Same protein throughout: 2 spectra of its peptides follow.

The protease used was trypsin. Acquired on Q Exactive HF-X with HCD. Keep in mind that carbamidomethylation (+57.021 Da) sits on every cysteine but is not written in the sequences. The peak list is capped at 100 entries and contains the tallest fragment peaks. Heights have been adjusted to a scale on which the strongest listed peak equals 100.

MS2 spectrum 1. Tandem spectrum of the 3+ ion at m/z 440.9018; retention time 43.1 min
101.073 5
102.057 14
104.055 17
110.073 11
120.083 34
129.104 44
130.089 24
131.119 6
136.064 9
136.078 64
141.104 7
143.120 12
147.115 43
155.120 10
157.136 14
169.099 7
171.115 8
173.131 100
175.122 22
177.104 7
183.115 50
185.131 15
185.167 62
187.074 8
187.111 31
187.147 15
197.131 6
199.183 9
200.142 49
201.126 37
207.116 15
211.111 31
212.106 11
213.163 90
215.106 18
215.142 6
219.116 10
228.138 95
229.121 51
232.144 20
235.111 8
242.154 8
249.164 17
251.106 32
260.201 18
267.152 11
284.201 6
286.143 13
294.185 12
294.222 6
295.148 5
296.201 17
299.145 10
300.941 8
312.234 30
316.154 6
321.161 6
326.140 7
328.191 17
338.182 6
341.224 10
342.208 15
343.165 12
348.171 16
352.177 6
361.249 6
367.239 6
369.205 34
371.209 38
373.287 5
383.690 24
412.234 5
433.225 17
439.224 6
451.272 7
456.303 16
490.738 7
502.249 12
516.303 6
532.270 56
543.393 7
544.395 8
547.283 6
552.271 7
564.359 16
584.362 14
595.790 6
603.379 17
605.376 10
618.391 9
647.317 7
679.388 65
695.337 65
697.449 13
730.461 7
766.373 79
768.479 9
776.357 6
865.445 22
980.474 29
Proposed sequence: LNLDVAYYHGR (99%)
Labelled peaks: 228.138: b2; 766.373: y6; 695.337: y5; 136.078: imm Y; 532.270: y4; 200.142: a2; 369.205: y3; 211.111: b2-NH3; 980.474: y8; 383.690: y6²⁺; 865.445: y7; 175.122: y1; 232.144: y2; 433.225: y7²⁺; 328.191: internal-LDV; 348.171: y5²⁺; 286.143: internal-DVA; 343.165: internal-NLD; 110.073: imm H; 341.224: b3; 490.738: y8²⁺; 439.224: b4-NH3; 595.790: y10-NH3²⁺; 547.283: y9²⁺; 352.177: y3-NH3
Likely co-fragmented peptide: RVDMSGEGIILK, 3+, precursor 439.92. Ions: 147.115: y1; 260.201: y2; 371.209: b3; 373.287: y3; 502.249: b4; 543.393: y5

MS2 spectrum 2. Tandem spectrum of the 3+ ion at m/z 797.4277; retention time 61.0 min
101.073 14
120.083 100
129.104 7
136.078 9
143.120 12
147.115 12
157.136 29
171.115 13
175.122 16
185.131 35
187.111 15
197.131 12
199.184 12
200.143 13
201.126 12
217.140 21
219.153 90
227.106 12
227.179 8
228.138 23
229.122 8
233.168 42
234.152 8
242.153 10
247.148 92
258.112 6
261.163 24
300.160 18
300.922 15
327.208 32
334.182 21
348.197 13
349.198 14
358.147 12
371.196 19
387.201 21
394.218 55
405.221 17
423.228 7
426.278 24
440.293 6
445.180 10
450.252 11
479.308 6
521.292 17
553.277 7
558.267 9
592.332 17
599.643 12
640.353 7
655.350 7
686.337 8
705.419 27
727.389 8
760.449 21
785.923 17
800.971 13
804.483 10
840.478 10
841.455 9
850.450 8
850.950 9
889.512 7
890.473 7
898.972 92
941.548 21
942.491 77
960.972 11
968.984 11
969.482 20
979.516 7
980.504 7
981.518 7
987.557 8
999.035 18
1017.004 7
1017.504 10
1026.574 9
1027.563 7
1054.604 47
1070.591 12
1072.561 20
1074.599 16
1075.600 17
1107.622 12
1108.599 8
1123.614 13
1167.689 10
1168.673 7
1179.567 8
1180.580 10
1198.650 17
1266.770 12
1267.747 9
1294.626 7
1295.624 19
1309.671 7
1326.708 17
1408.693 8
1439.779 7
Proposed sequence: FVFISPEMIQQEHVLAAFQR (99%)
Labelled peaks: 120.083: imm F; 898.972: y15²⁺; 247.148: b2; 219.153: a2; 942.491: y16²⁺; 394.218: b3; 705.419: y6; 941.548: y8; 1072.561: y18²⁺; 999.035: y17²⁺; 1198.650: y10; 521.292: y4; 592.332: y5; 1326.708: y11; 785.923: y13²⁺; 175.122: y1; 101.073: imm Q; 348.197: internal-FIS; 358.147: internal-PEM; 1070.591: y9; 450.252: y3; 804.483: y7; 445.180: internal-SPEM; 850.950: y14²⁺ isotope; 850.450: y14²⁺; 1309.671: y11-NH3; 655.350: y11-NH3²⁺

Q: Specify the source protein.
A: ATP-dependent DNA helicase RecQ (BTBSAS_110092, A0A1D2LUS6, Brochothrix thermosphacta).

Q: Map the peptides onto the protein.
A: FVFISPEMIQQEHVLAAFQR (106-125), LNLDVAYYHGR (250-260).

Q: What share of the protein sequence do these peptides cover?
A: Coverage = 31/476 residues = 7%.